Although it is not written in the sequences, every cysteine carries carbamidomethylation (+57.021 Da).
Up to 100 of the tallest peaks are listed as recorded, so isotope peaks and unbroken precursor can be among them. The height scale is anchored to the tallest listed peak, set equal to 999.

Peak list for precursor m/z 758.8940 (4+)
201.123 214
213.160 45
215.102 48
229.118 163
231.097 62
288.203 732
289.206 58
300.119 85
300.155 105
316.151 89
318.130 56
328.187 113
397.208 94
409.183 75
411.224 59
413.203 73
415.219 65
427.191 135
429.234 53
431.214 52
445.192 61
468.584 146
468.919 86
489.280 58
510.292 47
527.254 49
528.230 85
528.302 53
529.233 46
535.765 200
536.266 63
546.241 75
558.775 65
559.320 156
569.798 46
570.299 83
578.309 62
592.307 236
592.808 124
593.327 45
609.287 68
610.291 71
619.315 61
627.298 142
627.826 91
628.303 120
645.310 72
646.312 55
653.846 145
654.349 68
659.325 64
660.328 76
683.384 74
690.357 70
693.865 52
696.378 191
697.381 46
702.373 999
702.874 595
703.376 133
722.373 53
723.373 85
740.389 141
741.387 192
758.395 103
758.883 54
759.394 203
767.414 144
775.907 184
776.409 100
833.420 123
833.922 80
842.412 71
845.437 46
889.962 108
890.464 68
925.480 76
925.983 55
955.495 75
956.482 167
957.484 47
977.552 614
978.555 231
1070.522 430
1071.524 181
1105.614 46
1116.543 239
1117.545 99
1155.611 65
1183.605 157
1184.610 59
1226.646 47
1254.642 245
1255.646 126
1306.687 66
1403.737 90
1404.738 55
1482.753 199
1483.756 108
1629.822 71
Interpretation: DLANRLGSENLALDFPGGSQPLAHGVDIR (very high)
PTMs: none | Chemical formula: C131H210N40O43 | Explained intensity: 74% | Bonds covered: 18 of 28 | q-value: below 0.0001 | Protein: NADH-ubiquinone oxidoreductase 78 kDa subunit, mitochondrial (CTHT_0005960, G0RYA1) | Location: 369-397
Annotated peaks: 201.123 a2, 215.102 internal VD, 229.118 b2, 288.203 y2, 289.206 y2 iso1, 300.155 b3, 328.187 internal VDI, 409.183 internal HGVD, 427.191 internal PGGSQ, 468.584 y14 3+, 468.919 y14 3+ iso1, 489.280 y9 2+, 527.254 b10-NH3 2+, 535.765 b10 2+, 536.266 b10 2+ iso1, 559.320 y5, 570.299 b5, 592.307 b11 2+, 592.808 b11 2+ iso1, 619.315 b12-NH3 2+, 627.826 b12 2+, 653.846 y13 2+, 654.349 y13 2+ iso1, 683.384 b6, 693.865 y14-NH3 2+, 696.378 y6, 697.381 y6 iso1, 702.373 y14 2+, 702.874 y14 2+ iso1, 703.376 y14 2+ iso2, 723.373 b7-NH3, 767.414 y7, 775.907 y15 2+, 776.409 y15 2+ iso1, 833.420 y16 2+, 833.922 y16 2+ iso1, 889.962 y17 2+, 890.464 y17 2+ iso1, 925.480 y18 2+, 925.983 y18 2+ iso1, 956.482 b9, 957.484 b9 iso1, 977.552 y9, 978.555 y9 iso1, 1070.522 b10, 1071.524 b10 iso1, 1105.614 y10, 1155.611 a11, 1183.605 b11, 1184.610 b11 iso1, 1226.646 a12, 1254.642 b12, 1255.646 b12 iso1, 1306.687 y13, 1403.737 y14, 1404.738 y14 iso1, 1482.753 b14, 1483.756 b14 iso1, 1629.822 b15

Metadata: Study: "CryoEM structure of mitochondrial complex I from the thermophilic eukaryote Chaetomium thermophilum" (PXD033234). The sample was taken from Thermochaetoides thermophila. The sample: material: purified mitochondrial complex I. Proteins were cut into peptides with trypsin. Spectra were recorded on Orbitrap Fusion Lumos using HCD fragmentation.